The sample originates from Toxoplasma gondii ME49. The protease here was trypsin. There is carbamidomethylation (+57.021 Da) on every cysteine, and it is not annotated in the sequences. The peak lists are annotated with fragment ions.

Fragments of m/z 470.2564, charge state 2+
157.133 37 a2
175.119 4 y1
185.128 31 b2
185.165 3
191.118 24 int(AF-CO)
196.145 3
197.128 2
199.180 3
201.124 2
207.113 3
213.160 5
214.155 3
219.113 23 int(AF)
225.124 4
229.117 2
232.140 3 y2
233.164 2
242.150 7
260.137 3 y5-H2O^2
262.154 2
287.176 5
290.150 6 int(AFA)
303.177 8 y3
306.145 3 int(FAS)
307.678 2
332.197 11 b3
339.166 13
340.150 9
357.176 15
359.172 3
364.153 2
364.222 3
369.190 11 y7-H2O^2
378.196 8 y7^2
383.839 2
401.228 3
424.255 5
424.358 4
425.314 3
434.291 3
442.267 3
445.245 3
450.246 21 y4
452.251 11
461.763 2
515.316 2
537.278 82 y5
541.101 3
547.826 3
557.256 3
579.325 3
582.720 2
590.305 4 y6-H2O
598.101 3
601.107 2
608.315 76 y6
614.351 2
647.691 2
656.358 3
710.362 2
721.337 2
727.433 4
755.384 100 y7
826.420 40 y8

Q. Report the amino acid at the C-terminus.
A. Arginine (R).

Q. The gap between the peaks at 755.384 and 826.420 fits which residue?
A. Difference 71.036, in line with alanine (A) (residue mass 71.037).

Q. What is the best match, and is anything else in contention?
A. LAFASFAGR, very strong, 99%

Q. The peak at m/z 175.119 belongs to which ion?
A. The identity of the m/z 175.119 peak is y1: the last residue (R), charge 1+.

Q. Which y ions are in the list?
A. y1, y2, y3, y4, y5, y6, y7 and y8.

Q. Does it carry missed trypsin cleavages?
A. There are none.